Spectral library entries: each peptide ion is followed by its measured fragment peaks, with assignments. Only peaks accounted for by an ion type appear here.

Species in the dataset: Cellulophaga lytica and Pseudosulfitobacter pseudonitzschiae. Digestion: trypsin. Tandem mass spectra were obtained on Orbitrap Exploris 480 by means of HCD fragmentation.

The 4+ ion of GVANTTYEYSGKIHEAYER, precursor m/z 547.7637
- 102.055,11 = imm. E
- 110.071,14 = imm. H
- 129.102,100 = a2
- 136.076,28 = imm. Y
- 157.097,21 = b2
- 175.119,29 = y1
- 186.087,9 = int AN
- 538.264,10 = y4
- 595.303,17 = y10^2
- 676.836,28 = y11^2
- 732.350,11 = y12-18^2
- 741.355,27 = y12^2
- 804.365,22 = y6
- 822.888,32 = y13^2
- 873.412,19 = y14^2
- 917.449,10 = y7
- 923.938,12 = y15^2
Match confidence: 99%

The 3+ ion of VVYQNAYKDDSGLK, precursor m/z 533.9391
- 129.102,21 = y1-18
- 130.086,9 = y1-17
- 136.076,52 = imm. Y
- 147.113,24 = y1
- 171.149,74 = a2
- 199.144,20 = b2
- 292.129,21 = int YQ
- 404.250,17 = y4
- 406.172,8 = int YQN
- 555.773,13 = y10^2
- 610.800,9 = y11-18^2
- 611.291,24 = y11-17^2
- 619.805,17 = y11^2
- 634.304,12 = y6
- 701.336,100 = y12^2
- 750.872,26 = y13^2
- 762.397,15 = y7
- 925.460,23 = y8
- 996.505,15 = y9
- 1110.543,36 = y10
Match confidence: 99%

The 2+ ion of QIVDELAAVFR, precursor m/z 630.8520
- 101.071,4 = a1
- 175.119,7 = y1
- 214.155,51 = a2
- 215.103,9 = int VD
- 224.140,15 = b2-18
- 225.122,3 = b2-17
- 242.150,21 = b2
- 245.077,12 = int DE
- 305.161,3 = y2-17
- 322.187,8 = y2
- 323.208,6 = b3-18
- 324.192,6 = b3-17
- 341.216,3 = b3
- 344.145,8 = int VDE
- 358.160,3 = int DEL
- 421.257,9 = y3
- 438.236,8 = b4-18
- 439.221,11 = b4-17
- 492.293,20 = y4
- 563.331,48 = y5
- 567.278,4 = b5-18
- 568.265,7 = b5-17
- 621.846,72 = p-18^2
- 676.415,33 = y6
- 787.439,3 = y7-18
- 805.457,28 = y7
- 902.471,4 = y8-18
- 920.484,72 = y8
- 1019.552,100 = y9
- 1132.645,5 = y10
Match confidence: 99%

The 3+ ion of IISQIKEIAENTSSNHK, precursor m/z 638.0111
- 102.055,9 = imm. E
- 110.071,10 = imm. H
- 129.102,41 = y1-18
- 147.113,10 = y1
- 199.181,100 = a2
- 216.098,33 = int SQ
- 227.176,31 = b2
- 284.173,9 = y2
- 329.181,16 = int ISQ
- 442.266,12 = b4
- 485.246,10 = y4
- 572.278,22 = y5
- 620.355,9 = b11^2
- 673.326,18 = y6
- 679.338,13 = y12^2
- 735.885,12 = y13^2
- 787.371,26 = y7
- 799.905,8 = y14^2
- 812.491,14 = b7
- 834.423,17 = y15-18^2
- 834.918,28 = y15-17^2
- 843.429,89 = y15^2
- 899.971,19 = y16^2
- 916.413,17 = y8
- 987.452,23 = y9
- 1100.538,14 = y10
- 1229.579,16 = y11
Match confidence: 99%